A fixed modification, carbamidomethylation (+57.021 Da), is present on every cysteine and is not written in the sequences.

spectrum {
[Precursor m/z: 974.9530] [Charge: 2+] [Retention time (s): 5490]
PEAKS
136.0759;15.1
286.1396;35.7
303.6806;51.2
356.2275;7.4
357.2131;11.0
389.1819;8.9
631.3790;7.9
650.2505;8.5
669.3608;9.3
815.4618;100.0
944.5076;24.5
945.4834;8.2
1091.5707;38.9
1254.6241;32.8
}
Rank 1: IDGMDYYFEPSSGIQVK (confidence 90%)
Calculated mass: 1947.8924 Da
Precursor error: -0.5 ppm
Share of listed intensity explained: 76%
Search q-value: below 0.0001
Residues whose order the peaks leave open: I1-G3, M4-Y6, P10-S11, S12-K17
Identified fragments: 136.0759 is immonium Y; 286.1396 is b3; 356.2275 is y3-H2O; 357.2131 is y3-NH3; 631.3790 is y6; 815.4618 is y8; 944.5076 is y9; 1091.5707 is y10; 1254.6241 is y11

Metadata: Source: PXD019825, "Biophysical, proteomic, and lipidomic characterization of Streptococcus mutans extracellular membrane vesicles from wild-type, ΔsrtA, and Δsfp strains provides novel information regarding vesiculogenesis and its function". The sample under study is from Streptococcus mutans serotype C. Sample conditions: material: cytoplasmic membrane; medium: Terleckyj defined medium; genotype: wild type. The proteins had been digested by trypsin. Acquisition instrument: Q Exactive HF.